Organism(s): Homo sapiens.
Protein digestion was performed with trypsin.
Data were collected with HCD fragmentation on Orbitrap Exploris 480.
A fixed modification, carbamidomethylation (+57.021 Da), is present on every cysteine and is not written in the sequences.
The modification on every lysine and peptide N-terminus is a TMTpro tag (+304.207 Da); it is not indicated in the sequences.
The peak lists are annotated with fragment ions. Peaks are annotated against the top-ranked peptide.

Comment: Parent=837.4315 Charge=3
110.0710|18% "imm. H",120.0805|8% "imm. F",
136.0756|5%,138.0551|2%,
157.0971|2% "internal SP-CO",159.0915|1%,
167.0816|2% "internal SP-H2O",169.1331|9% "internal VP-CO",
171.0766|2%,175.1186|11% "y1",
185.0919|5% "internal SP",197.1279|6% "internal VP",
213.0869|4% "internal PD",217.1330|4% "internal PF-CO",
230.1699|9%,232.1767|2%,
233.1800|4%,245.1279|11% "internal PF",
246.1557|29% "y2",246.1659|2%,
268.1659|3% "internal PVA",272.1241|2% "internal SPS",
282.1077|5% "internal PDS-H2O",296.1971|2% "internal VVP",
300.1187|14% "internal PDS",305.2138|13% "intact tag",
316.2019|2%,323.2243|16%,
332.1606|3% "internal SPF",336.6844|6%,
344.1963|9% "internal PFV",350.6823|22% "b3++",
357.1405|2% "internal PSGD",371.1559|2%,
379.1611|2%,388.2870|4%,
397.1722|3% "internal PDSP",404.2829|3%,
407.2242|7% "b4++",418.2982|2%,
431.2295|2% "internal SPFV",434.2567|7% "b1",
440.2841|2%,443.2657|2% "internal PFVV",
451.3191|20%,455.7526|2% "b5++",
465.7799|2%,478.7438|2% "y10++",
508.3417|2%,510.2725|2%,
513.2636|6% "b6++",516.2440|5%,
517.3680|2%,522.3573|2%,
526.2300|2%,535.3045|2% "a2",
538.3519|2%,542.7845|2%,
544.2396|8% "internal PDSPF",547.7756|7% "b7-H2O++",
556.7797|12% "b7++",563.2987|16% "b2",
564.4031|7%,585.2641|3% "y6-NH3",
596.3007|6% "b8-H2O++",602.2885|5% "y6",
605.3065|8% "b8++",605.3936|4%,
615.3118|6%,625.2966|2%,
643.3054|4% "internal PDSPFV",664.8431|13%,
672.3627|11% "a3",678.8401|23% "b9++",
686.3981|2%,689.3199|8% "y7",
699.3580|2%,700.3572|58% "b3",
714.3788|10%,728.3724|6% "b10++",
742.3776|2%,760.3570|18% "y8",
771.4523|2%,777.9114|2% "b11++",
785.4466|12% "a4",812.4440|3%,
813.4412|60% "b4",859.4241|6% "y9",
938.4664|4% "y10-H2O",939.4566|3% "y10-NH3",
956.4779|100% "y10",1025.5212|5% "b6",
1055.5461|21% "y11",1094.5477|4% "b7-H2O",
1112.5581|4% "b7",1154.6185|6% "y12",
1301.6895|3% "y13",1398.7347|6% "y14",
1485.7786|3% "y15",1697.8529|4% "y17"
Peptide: EEHIPDSPFVVPVASPSGDAR, probability 99%
Modified residues: only the fixed ones | Chemical formula: C105[13C]7H173N27[15N]2O36 | Monoisotopic mass: 2509.2774 Da | Mass error: -1.9 ppm | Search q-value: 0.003 | Species: Homo sapiens | Measured neutral mass: 2509.273 Da | Residues the ladder does not order: P16-D19